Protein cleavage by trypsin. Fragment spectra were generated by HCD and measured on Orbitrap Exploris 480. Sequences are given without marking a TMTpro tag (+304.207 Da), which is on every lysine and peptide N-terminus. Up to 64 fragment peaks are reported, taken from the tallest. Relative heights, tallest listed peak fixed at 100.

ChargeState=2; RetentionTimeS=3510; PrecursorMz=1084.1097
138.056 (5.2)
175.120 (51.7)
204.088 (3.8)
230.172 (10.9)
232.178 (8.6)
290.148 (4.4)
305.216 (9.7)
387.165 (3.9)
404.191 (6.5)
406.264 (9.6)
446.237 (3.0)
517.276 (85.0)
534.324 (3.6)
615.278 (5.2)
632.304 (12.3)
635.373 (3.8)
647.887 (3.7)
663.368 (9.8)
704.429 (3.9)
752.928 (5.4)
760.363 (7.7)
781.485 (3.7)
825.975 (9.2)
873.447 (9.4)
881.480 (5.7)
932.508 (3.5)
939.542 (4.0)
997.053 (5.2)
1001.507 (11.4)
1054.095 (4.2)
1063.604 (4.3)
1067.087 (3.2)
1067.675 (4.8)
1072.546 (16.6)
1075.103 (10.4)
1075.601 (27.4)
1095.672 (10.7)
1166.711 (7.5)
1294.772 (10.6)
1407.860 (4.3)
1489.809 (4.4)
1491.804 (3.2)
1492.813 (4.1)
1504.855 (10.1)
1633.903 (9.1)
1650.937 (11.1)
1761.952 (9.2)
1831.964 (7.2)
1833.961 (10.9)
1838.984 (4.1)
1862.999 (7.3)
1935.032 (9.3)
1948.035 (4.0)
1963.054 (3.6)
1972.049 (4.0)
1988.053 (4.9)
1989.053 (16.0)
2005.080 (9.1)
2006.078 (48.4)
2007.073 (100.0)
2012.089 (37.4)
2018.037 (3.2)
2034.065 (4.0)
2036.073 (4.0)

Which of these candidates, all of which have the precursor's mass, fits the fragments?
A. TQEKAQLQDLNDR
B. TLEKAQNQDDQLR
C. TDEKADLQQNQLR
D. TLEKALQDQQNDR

Choose A, TQEKAQLQDLNDR.

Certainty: firm
Annotation: {"175.120": "y1 +R", "290.148": "y2 +D", "404.191": "y3 +N", "517.276": "y4 +L", "632.304": "y5 +D", "760.363": "y6 +Q", "873.447": "y7 +L", "1001.507": "y8 +Q", "1072.546": "y9 +A", "1504.855": "y10 +K", "752.928": "y10^2", "1633.903": "y11 +E", "1761.952": "y12 +Q", "881.480": "y12^2", "406.264": "b1 +T", "534.324": "b2 +Q", "663.368": "b3 +E", "1095.672": "b4 +K", "1166.711": "b5 +A", "1294.772": "b6 +Q", "647.887": "b6^2", "1407.860": "b7 +L", "704.429": "b7^2", "1650.937": "b9 +QD", "825.975": "b9^2", "939.542": "b11^2 +LN", "997.053": "b12^2 +D", "387.165": "y3-NH3", "615.278": "y5-NH3", "635.373": "a3", "1067.675": "a4", "1075.103": "p-H2O^2", "1075.601": "p-NH3^2", "305.216": "tag ion"}